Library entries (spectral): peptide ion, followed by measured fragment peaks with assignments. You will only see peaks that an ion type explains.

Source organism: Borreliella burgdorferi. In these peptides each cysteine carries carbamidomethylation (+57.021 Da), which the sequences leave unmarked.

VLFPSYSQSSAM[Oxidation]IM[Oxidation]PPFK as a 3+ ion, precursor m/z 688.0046
120.081; 0.43 imm. F
129.102; 0.52 y1-18
136.076; 0.45 imm. Y
147.113; 0.14 y1
185.092; 0.09 PS internal
185.165; 0.57 a2
213.160; 0.67 b2
216.098; 0.09 SQ internal
330.146; 0.11 PSY-18 internal
348.156; 0.08 PSY internal
391.235; 0.10 y3
435.188; 0.08 PSYS internal
488.288; 1.00 y4
563.249; 0.09 PSYSQ internal
635.324; 0.32 y5
748.408; 0.30 y6
819.894; 0.09 y15-64(2+)
831.445; 0.19 y7-64
851.896; 0.09 y15(2+)
852.402; 0.11 y15(2+) M+1
895.444; 0.25 y7
902.486; 0.19 y8-64
966.480; 0.24 y8
989.515; 0.16 y9-64
1053.511; 0.13 y9
1076.546; 0.19 y10-64
1140.546; 0.19 y10
Estimated probability: 0.99